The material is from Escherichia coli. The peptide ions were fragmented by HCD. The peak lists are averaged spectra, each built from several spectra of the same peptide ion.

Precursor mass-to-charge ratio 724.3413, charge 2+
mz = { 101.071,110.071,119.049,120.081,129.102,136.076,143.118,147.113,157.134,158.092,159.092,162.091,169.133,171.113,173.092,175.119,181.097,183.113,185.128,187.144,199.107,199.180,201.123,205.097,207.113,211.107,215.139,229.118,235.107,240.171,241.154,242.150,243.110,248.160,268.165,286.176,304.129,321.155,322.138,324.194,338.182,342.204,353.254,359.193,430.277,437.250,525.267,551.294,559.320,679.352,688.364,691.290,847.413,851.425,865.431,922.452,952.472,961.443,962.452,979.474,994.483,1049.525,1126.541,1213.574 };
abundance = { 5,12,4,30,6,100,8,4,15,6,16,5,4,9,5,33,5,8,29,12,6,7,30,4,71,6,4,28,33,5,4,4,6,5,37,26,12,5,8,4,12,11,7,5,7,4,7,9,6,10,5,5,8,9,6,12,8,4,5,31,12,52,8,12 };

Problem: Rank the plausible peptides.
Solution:
- YASFGGWQNVYR, 99%

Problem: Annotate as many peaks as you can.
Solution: Imm-Q 101.07 | Imm-F 120.08 | Imm-Y 136.08 | y1-NH3 158.09 | Imm-W 159.09 | y1 175.12 | internal FG 205.10 | a2 207.11 | b2 235.11 | internal QN 243.11 | b3-H2O 304.13 | y2-NH3 321.16 | b3 322.14 | y2 338.18 | y3 437.25 | y4 551.29 | y5 679.35 | y6 865.43 | y7 922.45 | y8-NH3 962.45 | y8 979.47 | y9 1126.54 | y10 1213.57

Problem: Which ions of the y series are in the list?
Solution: y1, y2, y3, y4, y5, y6, y7, y8, y9 and y10.

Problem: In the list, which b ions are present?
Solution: b2 and b3.

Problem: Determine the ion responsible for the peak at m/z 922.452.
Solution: m/z 922.452 represents y7, namely the last 7 residues (GWQNVYR), charge 1+.